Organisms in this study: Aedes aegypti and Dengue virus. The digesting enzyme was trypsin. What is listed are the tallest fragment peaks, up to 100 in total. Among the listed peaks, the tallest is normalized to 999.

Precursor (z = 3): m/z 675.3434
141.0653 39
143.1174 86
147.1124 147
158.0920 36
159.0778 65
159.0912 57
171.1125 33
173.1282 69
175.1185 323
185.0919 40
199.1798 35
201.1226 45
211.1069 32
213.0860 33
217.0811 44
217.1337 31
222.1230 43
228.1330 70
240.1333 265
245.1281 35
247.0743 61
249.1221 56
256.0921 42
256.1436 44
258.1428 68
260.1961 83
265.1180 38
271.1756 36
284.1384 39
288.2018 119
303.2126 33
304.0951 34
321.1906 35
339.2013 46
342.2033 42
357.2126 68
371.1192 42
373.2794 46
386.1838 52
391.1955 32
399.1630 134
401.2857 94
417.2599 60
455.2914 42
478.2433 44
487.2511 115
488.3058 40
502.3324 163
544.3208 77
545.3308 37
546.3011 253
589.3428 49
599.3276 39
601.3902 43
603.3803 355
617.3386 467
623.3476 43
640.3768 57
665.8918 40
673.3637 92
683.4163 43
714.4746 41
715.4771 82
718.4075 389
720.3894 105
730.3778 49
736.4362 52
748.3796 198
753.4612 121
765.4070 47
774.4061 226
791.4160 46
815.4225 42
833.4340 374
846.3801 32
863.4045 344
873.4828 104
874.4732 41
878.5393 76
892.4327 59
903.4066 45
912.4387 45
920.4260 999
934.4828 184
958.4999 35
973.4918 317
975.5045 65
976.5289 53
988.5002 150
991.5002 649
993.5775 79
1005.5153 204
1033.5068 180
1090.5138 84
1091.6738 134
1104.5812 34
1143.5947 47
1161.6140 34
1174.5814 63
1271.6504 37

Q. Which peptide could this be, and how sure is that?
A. RLFEAMDGLGTDDTTLIR
Confidence: very high, 99%

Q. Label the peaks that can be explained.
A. GT-H2O internal 141.0653; GL-CO internal 143.1174; y1-NH3 158.0920; GT internal 159.0778; GL internal 171.1125; y1 175.1185; TD internal 217.0811; GLG internal 228.1330; MD internal 247.0743; y2-NH3 271.1756; y2 288.2018; MDG internal 304.0951; y3 401.2857; b3 417.2599; y9-H2O^2+ 487.2511; y4 502.3324; b4 546.3011; a5 589.3428; b5-H2O 599.3276; y5 603.3803; b5 617.3386; y6 718.4075; b6 748.3796; y7-H2O 815.4225; y7 833.4340; b7-NH3 846.3801; b7 863.4045; a8 892.4327; b8-NH3 903.4066; b8 920.4260; y8 934.4828; y9-H2O 973.4918; y9 991.5002; a9 1005.5153; b9 1033.5068; y10 1104.5812; y11-H2O 1143.5947; y11 1161.6140

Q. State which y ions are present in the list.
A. y1, y2, y3, y4, y5, y6, y7, y8, y9, y10 and y11.